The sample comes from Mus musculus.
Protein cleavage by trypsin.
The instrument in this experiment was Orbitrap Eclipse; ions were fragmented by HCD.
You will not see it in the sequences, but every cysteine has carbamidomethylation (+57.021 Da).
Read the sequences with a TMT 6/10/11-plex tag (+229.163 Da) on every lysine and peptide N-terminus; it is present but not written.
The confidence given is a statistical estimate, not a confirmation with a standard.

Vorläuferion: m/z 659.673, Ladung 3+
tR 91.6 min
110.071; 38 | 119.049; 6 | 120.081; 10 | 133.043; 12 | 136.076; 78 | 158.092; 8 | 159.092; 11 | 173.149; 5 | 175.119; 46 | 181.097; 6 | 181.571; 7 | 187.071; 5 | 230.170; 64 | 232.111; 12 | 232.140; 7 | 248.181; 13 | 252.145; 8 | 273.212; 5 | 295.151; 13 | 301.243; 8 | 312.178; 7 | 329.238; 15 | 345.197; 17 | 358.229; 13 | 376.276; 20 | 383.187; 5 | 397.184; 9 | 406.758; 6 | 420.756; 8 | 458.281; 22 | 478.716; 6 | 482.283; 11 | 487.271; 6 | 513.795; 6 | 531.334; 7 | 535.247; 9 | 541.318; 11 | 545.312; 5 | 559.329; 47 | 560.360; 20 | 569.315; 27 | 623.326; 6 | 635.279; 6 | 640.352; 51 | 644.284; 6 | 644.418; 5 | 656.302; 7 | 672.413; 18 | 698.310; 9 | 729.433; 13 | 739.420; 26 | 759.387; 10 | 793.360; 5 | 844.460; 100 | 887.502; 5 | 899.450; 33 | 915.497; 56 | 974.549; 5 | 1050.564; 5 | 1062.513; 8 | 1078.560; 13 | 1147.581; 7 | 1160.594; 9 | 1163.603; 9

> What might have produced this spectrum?
  VETIGDAYCVASGLHR - 99%

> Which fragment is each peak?
110.071  imm H
133.043  imm C(cam)
136.076  imm Y
158.092  y(1)-NH3
175.119  y(1)
187.071  DA internal
230.170  whole tag
295.151  y(2)-NH3
301.243  a(1)
312.178  y(2)
329.238  b(1)
458.281  b(2)
482.283  y(4)
531.334  a(3)
541.318  b(3)-H2O
559.329  b(3)
569.315  y(5)
623.326  y(6)-NH3
640.352  y(6)
644.418  a(4)
672.413  b(4)
729.433  b(5)
739.420  y(7)
844.460  b(6)
887.502  a(7)
899.450  y(8)
915.497  b(7)
1050.564  a(8)
1062.513  y(9)
1078.560  b(8)
Another precursor seems to contribute: CHEHYTTEFLYNLYSSEGR/4 at m/z 659.56, with y(2) 232.140, y(5) 535.247, b(3) 656.302, y(6) 698.310, b(4) 793.360